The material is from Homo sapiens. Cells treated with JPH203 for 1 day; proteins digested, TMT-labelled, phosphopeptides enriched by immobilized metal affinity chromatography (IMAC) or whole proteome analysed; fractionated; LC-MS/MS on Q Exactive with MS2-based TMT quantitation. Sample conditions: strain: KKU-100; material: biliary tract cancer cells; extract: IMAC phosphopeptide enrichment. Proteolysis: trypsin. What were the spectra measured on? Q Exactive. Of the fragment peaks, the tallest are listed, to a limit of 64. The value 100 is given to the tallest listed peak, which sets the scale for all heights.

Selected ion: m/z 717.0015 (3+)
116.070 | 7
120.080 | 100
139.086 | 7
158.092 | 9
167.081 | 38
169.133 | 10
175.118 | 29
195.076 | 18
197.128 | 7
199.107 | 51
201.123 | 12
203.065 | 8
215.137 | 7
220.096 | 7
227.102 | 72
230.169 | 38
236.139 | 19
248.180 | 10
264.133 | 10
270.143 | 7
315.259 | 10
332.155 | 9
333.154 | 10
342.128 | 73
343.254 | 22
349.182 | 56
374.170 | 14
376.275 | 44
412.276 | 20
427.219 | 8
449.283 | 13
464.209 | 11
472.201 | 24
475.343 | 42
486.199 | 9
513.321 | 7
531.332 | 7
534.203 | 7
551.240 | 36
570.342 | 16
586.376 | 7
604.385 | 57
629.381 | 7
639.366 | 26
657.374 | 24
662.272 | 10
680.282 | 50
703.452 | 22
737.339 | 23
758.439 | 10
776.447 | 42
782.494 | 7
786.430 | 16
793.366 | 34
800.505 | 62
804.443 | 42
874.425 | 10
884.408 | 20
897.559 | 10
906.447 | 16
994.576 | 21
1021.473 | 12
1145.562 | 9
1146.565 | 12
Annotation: y(1) +R at 175.118, y(3) +SS at 349.182, y(4) +D at 464.209, y(5) +S at 551.240, y(6) +E at 680.282, y(7) +L at 793.366, y(8) +L at 906.447, y(9) +D at 1021.473, b(1) +(+229.16)-L at 343.254, y(1)-NH3 at 158.092, y(3)-NH3 at 332.155, y(6)-H2O at 662.272, b(2)-H3PO4 at 412.276, b(3)-H3PO4 at 513.321, b(4)-H3PO4 at 570.342, b(5)-H3PO4 at 657.374, b(5)-H2O at 737.339, b(6)-H3PO4 at 804.443, b(6)-H2O at 884.408, b(9)-H3PO4 at 1145.562, a(1) at 315.259, int PED at 342.128, int FPE at 374.170, Imm-F at 120.080, tag ion at 230.169, b(9)-H3PO4 M+1 at 1146.565
Interpretation: (+229.16)-LS(+79.97)TGSFPEDLLESDSSR
Assignment confidence: 0.75
Competing matches: (+229.16)-LST(+79.97)GSFPEDLLESDSSR [0.20]; (+229.16)-LSTGS(+79.97)FPEDLLESDSSR [0.05]
Localization is not certain.
Source protein: Rho guanine nucleotide exchange factor 11 (ARHGEF11, O15085)
Residues: 588-604
Measured neutral mass: 2147.983 Da